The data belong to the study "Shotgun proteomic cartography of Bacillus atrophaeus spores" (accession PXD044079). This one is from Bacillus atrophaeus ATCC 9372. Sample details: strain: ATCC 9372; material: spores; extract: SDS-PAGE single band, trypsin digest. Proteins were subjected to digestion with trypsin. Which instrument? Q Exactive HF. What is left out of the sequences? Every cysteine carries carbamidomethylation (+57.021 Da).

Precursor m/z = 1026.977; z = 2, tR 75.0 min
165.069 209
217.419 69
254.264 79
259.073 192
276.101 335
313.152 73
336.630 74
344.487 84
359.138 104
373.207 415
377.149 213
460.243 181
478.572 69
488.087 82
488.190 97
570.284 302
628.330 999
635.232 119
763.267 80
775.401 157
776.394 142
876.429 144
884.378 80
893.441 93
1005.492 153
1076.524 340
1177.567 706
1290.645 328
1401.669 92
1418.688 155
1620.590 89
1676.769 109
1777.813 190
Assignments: y(3)+ +PEK 373.207, y(4)+ +S 460.243, y(6)+ +PA 628.330, y(7)+ +F 775.401, y(8)+ +T 876.429, y(9)+ +E 1005.492, y(10)+ +A 1076.524, y(11)+ +T 1177.567, y(12)+ +L 1290.645, y(15)+ +EEQ 1676.769, b(2)+ +M[Oxidation]Q 276.101, b(3)+ +T 377.149, b(5)+ +EE 635.232, b(16)+ 1777.813, y(13)-NH3+ 1401.669, b(2)-NH3+ 259.073, b(3)-CH4SO+ 313.152, b(3)-H2O+ 359.138, b(4)-H2O+ 488.190
Ranked matches:
- M[Oxidation]QTEEQLTAETFPASPEK | 99%
Formula: C87H137N21O34S; Monoisotopic mass: 2051.9358 Da; Backbone bonds with an ion: 13 of 17; Protein: Cytochrome c oxidase, subunit III (BATR1942_05230, A0ABN3Z823); Location: 1-18; Species: Bacillus atrophaeus